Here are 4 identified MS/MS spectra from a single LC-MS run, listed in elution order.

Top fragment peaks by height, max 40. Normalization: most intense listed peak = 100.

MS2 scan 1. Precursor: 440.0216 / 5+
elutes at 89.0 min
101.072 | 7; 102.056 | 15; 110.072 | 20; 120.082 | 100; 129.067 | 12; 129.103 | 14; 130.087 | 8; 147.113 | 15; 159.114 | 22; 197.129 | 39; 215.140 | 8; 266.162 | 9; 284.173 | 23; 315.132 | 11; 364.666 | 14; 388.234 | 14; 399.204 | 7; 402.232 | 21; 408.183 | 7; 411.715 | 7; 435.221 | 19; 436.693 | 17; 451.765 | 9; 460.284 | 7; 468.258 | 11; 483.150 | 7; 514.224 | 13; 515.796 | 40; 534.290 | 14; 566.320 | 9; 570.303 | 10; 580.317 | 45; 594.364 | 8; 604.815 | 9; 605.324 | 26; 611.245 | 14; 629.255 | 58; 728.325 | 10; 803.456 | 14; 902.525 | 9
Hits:
#1 EILTRAHVQEFGSVDDDHK (high)
Modified residues: none
Protein: Kinesin light chain 4 (KLC4, Q9NSK0)
Organism: Homo sapiens
Measured neutral mass: 2195.072 Da
Fragment annotation:
101.072 | 7 <Imm-Q>; 102.056 | 15 <a1+>; 110.072 | 20 <Imm-H>; 120.082 | 100 <Imm-F>; 129.067 | 12 <unknown>; 129.103 | 14 <y1-H2O+>; 130.087 | 8 <y1-NH3+>; 147.113 | 15 <y1+>; 159.114 | 22 <unknown>; 197.129 | 39 <unknown>; 215.140 | 8 <a2+>; 266.162 | 9 <y2-H2O+>; 284.173 | 23 <y2+>; 315.132 | 11 <y5++>; 364.666 | 14 <y6++>; 388.234 | 14 <unknown>; 399.204 | 7 <y3+>; 402.232 | 21 <b7-H2O++>; 408.183 | 7 <y7++>; 411.715 | 7 <unknown>; 435.221 | 19 <unknown>; 436.693 | 17 <y8++>; 451.765 | 9 <b8-H2O++>; 460.284 | 7 <unknown>; 468.258 | 11 <unknown>; 483.150 | 7 <int. DDDH>; 514.224 | 13 <y4+>; 515.796 | 40 <b9-H2O++>; 534.290 | 14 <unknown>; 566.320 | 9 <unknown>; 570.303 | 10 <unknown>; 580.317 | 45 <b10-H2O++>; 594.364 | 8 <unknown>; 604.815 | 9 <unknown>; 605.324 | 26 <unknown>; 611.245 | 14 <y5-H2O+>; 629.255 | 58 <y5+>; 728.325 | 10 <y6+>; 803.456 | 14 <b7-H2O+>; 902.525 | 9 <b8-H2O+>

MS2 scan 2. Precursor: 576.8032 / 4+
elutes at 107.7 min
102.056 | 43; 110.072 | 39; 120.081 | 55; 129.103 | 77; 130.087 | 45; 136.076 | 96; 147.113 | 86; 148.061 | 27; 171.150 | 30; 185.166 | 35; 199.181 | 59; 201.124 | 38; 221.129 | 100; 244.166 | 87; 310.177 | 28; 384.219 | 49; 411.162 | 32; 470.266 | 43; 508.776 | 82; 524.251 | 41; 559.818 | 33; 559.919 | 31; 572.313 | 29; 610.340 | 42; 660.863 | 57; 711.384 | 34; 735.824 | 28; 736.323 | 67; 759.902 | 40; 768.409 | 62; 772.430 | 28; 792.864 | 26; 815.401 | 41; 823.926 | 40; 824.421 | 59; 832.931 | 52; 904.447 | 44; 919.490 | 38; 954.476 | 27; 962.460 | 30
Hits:
#1 ANGGGALVENTTTGISRDTQTLK (high)
Modified residues: none
Protein: N-acetyltaurine hydrolase (PTER, Q96BW5)
Organism: Homo sapiens
Measured neutral mass: 2303.184 Da
Fragment annotation:
102.056 | 43 <Imm-E>; 110.072 | 39 <unknown>; 120.081 | 55 <unknown>; 129.103 | 77 <y1-H2O+>; 130.087 | 45 <y1-NH3+>; 136.076 | 96 <unknown>; 147.113 | 86 <y1+>; 148.061 | 27 <unknown>; 171.150 | 30 <unknown>; 185.166 | 35 <unknown>; 199.181 | 59 <unknown>; 201.124 | 38 <unknown>; 221.129 | 100 <unknown>; 244.166 | 87 <unknown>; 310.177 | 28 <unknown>; 384.219 | 49 <unknown>; 411.162 | 32 <b6-NH3+>; 470.266 | 43 <unknown>; 508.776 | 82 <unknown>; 524.251 | 41 <b7-NH3+>; 559.818 | 33 <y10++>; 559.919 | 31 <unknown>; 572.313 | 29 <unknown>; 610.340 | 42 <y11++>; 660.863 | 57 <y12++>; 711.384 | 34 <y13++>; 735.824 | 28 <unknown>; 736.323 | 67 <unknown>; 759.902 | 40 <y14-NH3++>; 768.409 | 62 <y14++>; 772.430 | 28 <unknown>; 792.864 | 26 <unknown>; 815.401 | 41 <unknown>; 823.926 | 40 <y15-H2O++>; 824.421 | 59 <y15-NH3++>; 832.931 | 52 <y15++>; 904.447 | 44 <unknown>; 919.490 | 38 <unknown>; 954.476 | 27 <unknown>; 962.460 | 30 <unknown>

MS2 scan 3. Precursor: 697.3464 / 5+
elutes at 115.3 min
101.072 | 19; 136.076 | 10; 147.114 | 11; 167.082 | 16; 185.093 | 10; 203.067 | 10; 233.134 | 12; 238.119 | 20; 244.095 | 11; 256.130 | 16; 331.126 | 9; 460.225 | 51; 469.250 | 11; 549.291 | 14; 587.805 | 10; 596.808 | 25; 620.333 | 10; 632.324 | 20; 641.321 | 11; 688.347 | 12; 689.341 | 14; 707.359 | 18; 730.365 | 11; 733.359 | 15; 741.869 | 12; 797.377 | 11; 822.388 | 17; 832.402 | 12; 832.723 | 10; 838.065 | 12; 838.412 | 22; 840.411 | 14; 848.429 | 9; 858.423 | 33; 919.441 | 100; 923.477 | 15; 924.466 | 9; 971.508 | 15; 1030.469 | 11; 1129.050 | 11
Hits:
#1 VSLEETAQLPSAPQGSRAAPTAASDQPDSAATTEK (high)
Modified residues: none
Protein: Partner of Y14 and mago (PYM1, Q9BRP8)
Organism: Homo sapiens
Measured neutral mass: 3481.696 Da
Fragment annotation:
101.072 | 19 <Imm-Q>; 136.076 | 10 <unknown>; 147.114 | 11 <y1+>; 167.082 | 16 <int. PS-H2O>; 185.093 | 10 <int. PS>; 203.067 | 10 <int. SD>; 233.134 | 12 <unknown>; 238.119 | 20 <int. PSA-H2O>; 244.095 | 11 <int. DQ>; 256.130 | 16 <int. PSA>; 331.126 | 9 <int. SDQ>; 460.225 | 51 <y9++>; 469.250 | 11 <unknown>; 549.291 | 14 <y5+>; 587.805 | 10 <unknown>; 596.808 | 25 <unknown>; 620.333 | 10 <y6+>; 632.324 | 20 <unknown>; 641.321 | 11 <b6-H2O+>; 688.347 | 12 <unknown>; 689.341 | 14 <unknown>; 707.359 | 18 <y7+>; 730.365 | 11 <b7+>; 733.359 | 15 <unknown>; 741.869 | 12 <unknown>; 797.377 | 11 <unknown>; 822.388 | 17 <y8+>; 832.402 | 12 <unknown>; 832.723 | 10 <unknown>; 838.065 | 12 <y26+++>; 838.412 | 22 <unknown>; 840.411 | 14 <b8-H2O+>; 848.429 | 9 <unknown>; 858.423 | 33 <b8+>; 919.441 | 100 <y9+>; 923.477 | 15 <unknown>; 924.466 | 9 <unknown>; 971.508 | 15 <b9+>; 1030.469 | 11 <y10-NH3+>; 1129.050 | 11 <y23++>

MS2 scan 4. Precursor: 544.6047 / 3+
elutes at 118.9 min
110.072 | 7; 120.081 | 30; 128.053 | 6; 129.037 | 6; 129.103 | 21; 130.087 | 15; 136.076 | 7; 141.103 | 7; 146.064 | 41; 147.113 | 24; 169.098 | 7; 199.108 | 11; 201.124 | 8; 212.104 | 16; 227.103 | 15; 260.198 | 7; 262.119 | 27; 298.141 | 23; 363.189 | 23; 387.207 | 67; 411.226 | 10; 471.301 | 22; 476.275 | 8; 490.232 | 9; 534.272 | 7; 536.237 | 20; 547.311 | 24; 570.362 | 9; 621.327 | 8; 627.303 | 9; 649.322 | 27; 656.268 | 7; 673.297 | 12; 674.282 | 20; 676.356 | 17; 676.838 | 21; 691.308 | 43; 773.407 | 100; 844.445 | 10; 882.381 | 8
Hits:
#1 FNISN(deam)GGPAPEAITDK (very high)
Modified residues: deamidation on N5
Protein: Phosphoglucomutase-1 (PGM1, P36871)
Organism: Homo sapiens
Measured neutral mass: 1630.792 Da
Fragment annotation:
110.072 | 7 <unknown>; 120.081 | 30 <Imm-F>; 128.053 | 6 <unknown>; 129.037 | 6 <unknown>; 129.103 | 21 <y1-H2O+>; 130.087 | 15 <y1-NH3+>; 136.076 | 7 <unknown>; 141.103 | 7 <int. PA-CO>; 146.064 | 41 <unknown>; 147.113 | 24 <y1+>; 169.098 | 7 <int. PA>; 199.108 | 11 <int. PE-CO>; 201.124 | 8 <int. IS>; 212.104 | 16 <int. GGP>; 227.103 | 15 <int. PE>; 260.198 | 7 <unknown>; 262.119 | 27 <b2+>; 298.141 | 23 <int. APE>; 363.189 | 23 <y3+>; 387.207 | 67 <y7++>; 411.226 | 10 <int. PEAI>; 471.301 | 22 <unknown>; 476.275 | 8 <y4+>; 490.232 | 9 <unknown>; 534.272 | 7 <unknown>; 536.237 | 20 <unknown>; 547.311 | 24 <y5+>; 570.362 | 9 <unknown>; 621.327 | 8 <unknown>; 627.303 | 9 <int. PEAITD>; 649.322 | 27 <unknown>; 656.268 | 7 <unknown>; 673.297 | 12 <b7-H2O+>; 674.282 | 20 <b7-NH3+>; 676.356 | 17 <y6+>; 676.838 | 21 <y14-H2O++>; 691.308 | 43 <b7+>; 773.407 | 100 <y7+>; 844.445 | 10 <y8+>; 882.381 | 8 <unknown>

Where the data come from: The sample was obtained from Homo sapiens. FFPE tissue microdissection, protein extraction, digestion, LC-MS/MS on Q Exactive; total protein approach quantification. The sample: material: colorectal tissue, microdissected cells (FFPE); clinical group: adenoma. Protease used: trypsin. The method of fragmentation was HCD.